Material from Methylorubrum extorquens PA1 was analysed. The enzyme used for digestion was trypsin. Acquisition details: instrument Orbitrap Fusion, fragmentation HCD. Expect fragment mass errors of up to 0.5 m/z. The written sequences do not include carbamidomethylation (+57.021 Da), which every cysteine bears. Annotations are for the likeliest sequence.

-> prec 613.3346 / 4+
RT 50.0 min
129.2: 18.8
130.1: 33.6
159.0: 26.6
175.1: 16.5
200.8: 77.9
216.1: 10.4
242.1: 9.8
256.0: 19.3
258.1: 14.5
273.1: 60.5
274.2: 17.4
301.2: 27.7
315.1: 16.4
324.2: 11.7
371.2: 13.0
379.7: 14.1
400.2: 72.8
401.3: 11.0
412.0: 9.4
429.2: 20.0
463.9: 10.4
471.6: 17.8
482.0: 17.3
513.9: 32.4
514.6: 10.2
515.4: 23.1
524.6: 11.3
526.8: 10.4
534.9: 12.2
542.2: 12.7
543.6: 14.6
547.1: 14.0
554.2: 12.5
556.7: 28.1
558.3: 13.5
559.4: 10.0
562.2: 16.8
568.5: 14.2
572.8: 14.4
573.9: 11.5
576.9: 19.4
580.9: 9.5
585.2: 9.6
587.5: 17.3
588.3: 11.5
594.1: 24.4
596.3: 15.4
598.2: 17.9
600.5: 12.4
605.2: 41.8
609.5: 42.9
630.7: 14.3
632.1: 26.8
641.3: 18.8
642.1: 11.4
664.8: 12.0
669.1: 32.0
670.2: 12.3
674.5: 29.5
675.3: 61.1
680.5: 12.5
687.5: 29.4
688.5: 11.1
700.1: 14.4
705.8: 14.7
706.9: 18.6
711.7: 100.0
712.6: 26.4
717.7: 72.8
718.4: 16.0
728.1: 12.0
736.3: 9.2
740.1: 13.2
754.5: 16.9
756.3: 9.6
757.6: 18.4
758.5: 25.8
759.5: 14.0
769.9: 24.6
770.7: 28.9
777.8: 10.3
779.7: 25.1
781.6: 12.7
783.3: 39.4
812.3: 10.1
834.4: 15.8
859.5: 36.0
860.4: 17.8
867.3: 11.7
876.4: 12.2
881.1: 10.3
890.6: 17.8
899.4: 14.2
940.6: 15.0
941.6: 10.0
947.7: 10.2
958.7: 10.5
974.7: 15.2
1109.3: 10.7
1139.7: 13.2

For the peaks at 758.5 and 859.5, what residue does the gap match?
The two peaks differ by 101.0; this matches threonine (T), residue mass 101.0.

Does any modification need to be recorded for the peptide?
No modifications to list.

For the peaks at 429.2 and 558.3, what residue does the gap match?
The residue mass of glutamate (E) is 129.0, which matches the gap of 129.1.

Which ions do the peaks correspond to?
175.1: y1; 200.8: y3 2+; 273.1: a2; 301.2: b2; 400.2: y3; 401.3: y3 isotope; 429.2: b3; 513.9: y14 3+; 515.4: y4; 558.3: b4; 600.5: y11 2+; 687.5: y6; 688.5: y6 isotope; 717.7: y19 3+; 758.5: y7; 759.5: y7 isotope; 769.9: y14 2+; 859.5: y8; 860.4: y8 isotope; 890.6: y16 2+; 958.7: y9

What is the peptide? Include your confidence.
NWQELIKPNKLQVTAGDDPKR, 0.99